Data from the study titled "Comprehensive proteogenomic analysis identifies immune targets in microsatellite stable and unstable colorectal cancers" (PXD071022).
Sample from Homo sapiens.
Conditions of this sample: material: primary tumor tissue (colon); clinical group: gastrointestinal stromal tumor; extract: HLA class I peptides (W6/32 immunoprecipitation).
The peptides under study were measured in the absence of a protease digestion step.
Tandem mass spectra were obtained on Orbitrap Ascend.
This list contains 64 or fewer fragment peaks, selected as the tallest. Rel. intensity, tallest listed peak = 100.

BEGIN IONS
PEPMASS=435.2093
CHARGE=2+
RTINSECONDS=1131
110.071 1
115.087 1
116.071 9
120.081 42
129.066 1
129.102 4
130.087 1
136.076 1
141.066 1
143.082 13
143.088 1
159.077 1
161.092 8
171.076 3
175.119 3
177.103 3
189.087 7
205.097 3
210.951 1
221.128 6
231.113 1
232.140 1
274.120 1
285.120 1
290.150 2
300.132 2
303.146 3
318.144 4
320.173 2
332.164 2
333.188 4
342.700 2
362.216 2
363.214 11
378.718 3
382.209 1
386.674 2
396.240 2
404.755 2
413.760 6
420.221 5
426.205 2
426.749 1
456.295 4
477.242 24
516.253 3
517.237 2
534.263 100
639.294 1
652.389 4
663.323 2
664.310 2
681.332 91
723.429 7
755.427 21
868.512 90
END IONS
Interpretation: STFGGSTGR
Conf.: confident, 99%
Also possible: none
Molecular formula: C35H56N12O14; Mass error: +0.2 ppm; Intensity explained: 60%; Bond coverage: 7 of 8; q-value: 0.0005; Protein: 1-phosphatidylinositol 4,5-bisphosphate phosphodiesterase epsilon-1 (PLCE1, Q9P212); Location: 485-493; Protein's organism: Homo sapiens; Residues whose order the peaks leave open: S1-T2
Identified fragments:
534.263 → y6
681.332 → y7
120.081 → imm. F
477.242 → y5
161.092 → a2
189.087 → b2
420.221 → y4
318.144 → b3-H2O
333.188 → y3
171.076 → b2-H2O
205.097 → FG internal
177.103 → FG-CO internal
175.119 → y1
516.253 → y6-H2O
426.205 → precursor-H2O²⁺
663.323 → y7-H2O
332.164 → y7-H2O²⁺
664.310 → y7-NH3
517.237 → y6-NH3
141.066 → TG-H2O internal
232.140 → y2
159.077 → TG internal